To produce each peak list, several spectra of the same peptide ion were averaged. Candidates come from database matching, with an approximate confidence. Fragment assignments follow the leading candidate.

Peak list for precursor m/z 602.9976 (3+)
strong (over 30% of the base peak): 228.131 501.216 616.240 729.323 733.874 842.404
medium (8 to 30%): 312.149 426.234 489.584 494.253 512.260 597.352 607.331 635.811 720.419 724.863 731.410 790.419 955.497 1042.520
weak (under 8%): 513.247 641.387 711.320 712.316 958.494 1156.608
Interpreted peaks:
  228.131 b2
  312.149 internal PVD
  489.584 y13+++
  501.216 y4
  512.260 internal PVDLS
  513.247 y9-NH3++
  616.240 y5
  635.811 y11++
  724.863 y13-H2O++
  729.323 y6
  733.874 y13++
  790.419 y14++
  842.404 y7
  955.497 y8
  1042.520 y9
Best hit: LNLPVDLSLILN[Deamidated]HC[Carbamidomethyl]GK (secure)
Modifications: deamidation on N12 and carbamidomethylation on C14
Formula: C80H135N21O24S
Calculated mass: 1805.9710 Da
Bond coverage: 9 of 15
Residues the ladder does not order: L1-N2, P4-V5, D6-L7, H13-K16

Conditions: Taxonomy: Zea mays. Ion dissociation was performed by CID.